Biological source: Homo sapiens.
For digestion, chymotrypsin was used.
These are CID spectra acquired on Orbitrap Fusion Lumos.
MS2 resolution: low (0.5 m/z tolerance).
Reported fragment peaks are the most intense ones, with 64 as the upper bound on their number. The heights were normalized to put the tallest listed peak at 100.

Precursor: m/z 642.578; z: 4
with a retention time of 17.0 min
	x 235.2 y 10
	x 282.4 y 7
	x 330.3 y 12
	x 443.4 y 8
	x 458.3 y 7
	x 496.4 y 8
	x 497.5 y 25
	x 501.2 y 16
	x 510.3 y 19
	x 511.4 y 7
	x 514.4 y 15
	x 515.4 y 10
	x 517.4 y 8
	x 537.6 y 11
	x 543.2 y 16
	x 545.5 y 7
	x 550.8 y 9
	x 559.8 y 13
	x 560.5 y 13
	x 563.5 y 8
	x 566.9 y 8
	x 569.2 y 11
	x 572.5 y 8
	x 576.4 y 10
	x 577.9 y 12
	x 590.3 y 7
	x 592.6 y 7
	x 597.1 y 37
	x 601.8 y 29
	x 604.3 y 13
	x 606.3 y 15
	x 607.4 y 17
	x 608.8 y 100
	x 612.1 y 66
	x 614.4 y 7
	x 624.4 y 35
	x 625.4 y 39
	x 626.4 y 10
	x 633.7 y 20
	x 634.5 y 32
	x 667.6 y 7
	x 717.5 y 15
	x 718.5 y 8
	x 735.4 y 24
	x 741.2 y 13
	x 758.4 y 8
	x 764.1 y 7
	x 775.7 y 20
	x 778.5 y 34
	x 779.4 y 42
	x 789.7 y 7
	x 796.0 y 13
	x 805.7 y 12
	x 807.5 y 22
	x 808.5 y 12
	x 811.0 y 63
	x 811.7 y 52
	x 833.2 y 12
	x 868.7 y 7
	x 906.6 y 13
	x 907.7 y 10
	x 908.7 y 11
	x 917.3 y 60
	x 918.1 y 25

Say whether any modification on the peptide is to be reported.
No reportable modification.

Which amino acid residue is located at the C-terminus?
F, phenylalanine.

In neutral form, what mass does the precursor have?
It comes to 2566.283 Da, via (m/z − 1.00728) × 4.

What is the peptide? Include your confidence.
- HPIQMKPADSEKNNAVEDRKLF	0.99

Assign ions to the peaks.
235.2 b2
282.4 y4++
330.3 b3-H2O
458.3 b4-H2O
517.4 y13+++
545.5 y4-H2O
563.5 y4
590.3 b5-NH3
607.4 b5
612.1 y16+++
667.6 y11++
717.5 b6-H2O
718.5 b6-H2O 13C
735.4 b6
775.7 y13++
778.5 y20+++
796.0 b14++
807.5 y6
808.5 y6 13C
811.0 y21+++
833.2 y14++
868.7 y15++
906.6 y7
917.3 y16++